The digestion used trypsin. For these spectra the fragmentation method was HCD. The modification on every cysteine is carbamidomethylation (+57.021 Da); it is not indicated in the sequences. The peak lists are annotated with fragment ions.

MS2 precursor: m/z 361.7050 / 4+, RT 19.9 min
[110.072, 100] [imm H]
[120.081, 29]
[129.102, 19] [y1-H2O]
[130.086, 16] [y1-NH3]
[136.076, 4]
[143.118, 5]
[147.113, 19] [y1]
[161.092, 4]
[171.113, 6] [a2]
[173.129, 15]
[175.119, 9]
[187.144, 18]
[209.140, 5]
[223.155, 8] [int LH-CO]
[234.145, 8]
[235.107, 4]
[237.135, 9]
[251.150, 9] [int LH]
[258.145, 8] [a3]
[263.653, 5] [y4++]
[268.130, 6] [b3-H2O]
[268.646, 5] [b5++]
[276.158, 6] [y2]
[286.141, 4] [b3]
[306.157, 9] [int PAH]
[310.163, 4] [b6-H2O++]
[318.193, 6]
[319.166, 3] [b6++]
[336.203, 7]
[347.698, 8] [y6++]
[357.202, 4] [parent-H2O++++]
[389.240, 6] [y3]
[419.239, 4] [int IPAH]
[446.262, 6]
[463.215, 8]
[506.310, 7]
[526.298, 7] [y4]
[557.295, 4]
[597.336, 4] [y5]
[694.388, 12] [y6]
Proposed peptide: PTSLHTIPAHIEK
Reliability: high
Mods: none | Elemental formula: C65H106N18O19 | Precursor mass error: +1.9 ppm | Matched intensity: 65%